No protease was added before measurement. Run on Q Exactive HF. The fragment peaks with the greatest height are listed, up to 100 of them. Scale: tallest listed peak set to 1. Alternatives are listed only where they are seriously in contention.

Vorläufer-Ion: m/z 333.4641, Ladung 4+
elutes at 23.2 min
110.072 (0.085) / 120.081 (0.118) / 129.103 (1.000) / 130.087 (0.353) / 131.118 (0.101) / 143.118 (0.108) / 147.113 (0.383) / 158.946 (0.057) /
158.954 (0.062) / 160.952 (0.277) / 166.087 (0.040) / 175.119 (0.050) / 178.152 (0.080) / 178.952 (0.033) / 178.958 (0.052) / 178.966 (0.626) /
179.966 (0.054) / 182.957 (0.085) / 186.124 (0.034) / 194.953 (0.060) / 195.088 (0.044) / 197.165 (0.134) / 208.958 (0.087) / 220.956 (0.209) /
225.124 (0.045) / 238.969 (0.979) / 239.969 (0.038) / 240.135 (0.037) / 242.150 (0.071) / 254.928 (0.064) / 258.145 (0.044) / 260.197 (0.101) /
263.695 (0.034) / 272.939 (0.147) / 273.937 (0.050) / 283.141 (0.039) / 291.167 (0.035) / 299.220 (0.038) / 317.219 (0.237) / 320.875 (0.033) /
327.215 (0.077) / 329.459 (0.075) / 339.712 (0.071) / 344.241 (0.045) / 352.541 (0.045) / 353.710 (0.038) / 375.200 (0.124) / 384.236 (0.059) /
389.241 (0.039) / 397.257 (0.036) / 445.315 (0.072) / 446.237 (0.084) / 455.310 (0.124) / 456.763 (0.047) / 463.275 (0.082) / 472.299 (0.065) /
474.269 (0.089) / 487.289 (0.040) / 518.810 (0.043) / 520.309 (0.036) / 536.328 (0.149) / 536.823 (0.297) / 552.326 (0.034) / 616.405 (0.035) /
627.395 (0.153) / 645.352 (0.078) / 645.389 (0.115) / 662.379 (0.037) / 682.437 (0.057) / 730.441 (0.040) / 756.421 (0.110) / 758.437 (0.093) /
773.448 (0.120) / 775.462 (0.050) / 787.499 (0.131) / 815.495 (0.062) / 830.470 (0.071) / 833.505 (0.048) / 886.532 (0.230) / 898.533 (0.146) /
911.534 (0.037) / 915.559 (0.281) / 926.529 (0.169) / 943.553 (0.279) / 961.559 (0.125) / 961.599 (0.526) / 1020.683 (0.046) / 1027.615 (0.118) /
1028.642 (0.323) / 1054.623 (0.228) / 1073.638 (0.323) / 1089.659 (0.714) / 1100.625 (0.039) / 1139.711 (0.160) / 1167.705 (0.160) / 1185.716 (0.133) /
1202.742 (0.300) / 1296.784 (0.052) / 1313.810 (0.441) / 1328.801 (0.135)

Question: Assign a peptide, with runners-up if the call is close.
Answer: {"KLQTRKMKGLK": 0.99}

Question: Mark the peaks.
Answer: 129.103 y1-H2O | 130.087 y1-NH3 | 147.113 y1 | 260.197 y2 | 317.219 y3 | 445.315 y4 | 472.299 y8-H2O 2+ | 536.328 b9 2+ | 536.823 y9-NH3 2+ | 627.395 b5 | 886.532 b7 | 961.599 y8 | 1054.623 b9-NH3 | 1089.659 y9 | 1167.705 b10-NH3 | 1185.716 y10-NH3 | 1202.742 y10

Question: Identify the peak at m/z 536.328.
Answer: m/z: 536.328 | Ion: b9 2+ | Description: the first 9 residues (KLQTRKMKG), charge 2+

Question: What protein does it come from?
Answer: Ribosome production factor 2 homolog (RPF2, Q9H7B2), residues 275 to 285.

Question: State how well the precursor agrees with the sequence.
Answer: theoretical_mz=333.4642; error=-0.4 ppm.